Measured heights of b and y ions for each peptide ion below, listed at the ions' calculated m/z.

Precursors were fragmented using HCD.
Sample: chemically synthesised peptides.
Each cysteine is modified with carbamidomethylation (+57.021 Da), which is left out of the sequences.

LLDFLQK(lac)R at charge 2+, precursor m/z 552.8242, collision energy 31
175.119	16	y_1
227.175	23	b_2
308.692	1	y_4²⁺
342.202	21	b_3
375.235	6	y_2
382.227	5	y_5²⁺
439.740	1	y_6²⁺
489.271	3	b_4
503.294	25	y_3
602.355	1	b_5
616.378	24	y_4
763.446	33	y_5
878.473	100	y_6
991.557	16	y_7

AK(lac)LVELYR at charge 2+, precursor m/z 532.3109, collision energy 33
175.119	18	y_1
272.160	44	b_2
338.182	5	y_2
385.245	11	b_3
451.266	12	y_3
484.313	1	b_4
496.792	2	y_7²⁺
580.309	23	y_4
679.377	50	y_5
792.461	100	y_6
992.578	3	y_7

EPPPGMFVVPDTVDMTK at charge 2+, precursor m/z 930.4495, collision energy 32
147.113	73	y_1
227.103	73	b_2
248.160	29	y_2
379.201	43	y_3
421.208	16	b_4
478.230	9	b_5
494.228	27	y_4
503.250	56	y_9²⁺
694.344	73	y_6
756.339	25	b_7
817.402	100	y_15²⁺
865.928	19	y_16²⁺
906.424	74	y_8
954.475	10	b_9
1005.492	21	y_9
1251.629	37	y_11
1439.691	26	y_13
1536.744	24	y_14

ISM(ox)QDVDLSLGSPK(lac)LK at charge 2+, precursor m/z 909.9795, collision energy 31
147.113	100	y_1
201.123	32	b_2
260.197	43	y_2
348.159	7	b_3
476.217	21	b_4
557.366	73	y_4
565.327	4	y_10²⁺
591.244	24	b_5
644.398	18	y_5
690.313	6	b_6
701.419	54	y_6
814.503	68	y_7
901.535	33	y_8
1005.456	12	b_9
1014.619	36	y_9
1118.540	4	b_10
1129.646	30	y_10
1343.742	28	y_12
1471.800	5	y_13
1672.846	4	b_15

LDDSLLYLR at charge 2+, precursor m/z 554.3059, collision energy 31
175.119	100	y_1
229.118	66	b_2
288.203	26	y_2
344.145	11	b_3
382.737	5	y_6²⁺
431.177	20	b_4
451.266	17	y_3
544.261	6	b_5
564.350	12	y_4
657.345	8	b_6
677.434	4	y_5
764.466	36	y_6
820.409	7	b_7
879.493	36	y_7
933.493	3	b_8
994.520	16	y_8

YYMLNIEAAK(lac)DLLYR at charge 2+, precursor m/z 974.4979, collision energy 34
175.119	100	y_1
327.134	55	b_2
458.174	13	b_3
564.350	17	y_4
679.377	15	y_5
685.301	68	b_5
798.385	15	b_6
950.531	14	y_7
1021.568	25	y_8
1150.610	36	y_9
1263.694	23	y_10
1377.737	13	y_11